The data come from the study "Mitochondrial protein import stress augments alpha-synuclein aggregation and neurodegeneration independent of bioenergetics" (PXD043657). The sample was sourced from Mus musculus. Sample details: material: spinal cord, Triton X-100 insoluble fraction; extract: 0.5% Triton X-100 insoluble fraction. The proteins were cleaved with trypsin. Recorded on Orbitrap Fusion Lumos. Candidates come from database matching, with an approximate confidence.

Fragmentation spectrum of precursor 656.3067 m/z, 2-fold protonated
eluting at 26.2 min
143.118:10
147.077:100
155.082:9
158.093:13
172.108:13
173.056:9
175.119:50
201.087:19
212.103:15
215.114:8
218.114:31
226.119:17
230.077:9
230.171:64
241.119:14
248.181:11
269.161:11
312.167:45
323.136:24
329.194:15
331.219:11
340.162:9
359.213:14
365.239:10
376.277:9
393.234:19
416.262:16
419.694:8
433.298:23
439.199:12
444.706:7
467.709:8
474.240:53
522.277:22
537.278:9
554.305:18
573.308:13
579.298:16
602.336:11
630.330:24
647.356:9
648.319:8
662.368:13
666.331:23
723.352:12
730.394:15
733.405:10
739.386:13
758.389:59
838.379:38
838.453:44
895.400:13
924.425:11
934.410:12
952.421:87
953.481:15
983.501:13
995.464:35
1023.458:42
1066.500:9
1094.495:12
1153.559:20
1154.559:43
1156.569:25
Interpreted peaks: 147.08 -> y1; 201.09 -> y2-NH3; 218.11 -> y2; 230.08 -> int(GDG); 230.17 -> intact tag; 365.24 -> a1; 393.23 -> b1; 522.28 -> b2; 579.30 -> b3; 648.32 -> b4-H2O; 666.33 -> b4; 723.35 -> b5; 838.38 -> b6; 895.40 -> b7; 924.43 -> a8; 934.41 -> b8-H2O; 952.42 -> b8; 995.46 -> a9; 1023.46 -> b9; 1066.50 -> a10; 1094.50 -> b10
Candidates, best first:
1. [TMT6plex]-YEGSGDGGAAAQ (confidence 99%)
Mods: a TMT 6/10/11-plex tag on the N-terminus
Chemical formula: C51[13C]4H83N14[15N]O22
Theoretical neutral mass: 1310.5942 Da
Mass error: +3.6 ppm
Share of listed intensity explained: 43%
Cleavages seen: 11 of 11
Organism: Mus musculus
Peptide ends: one end was not made by the enzyme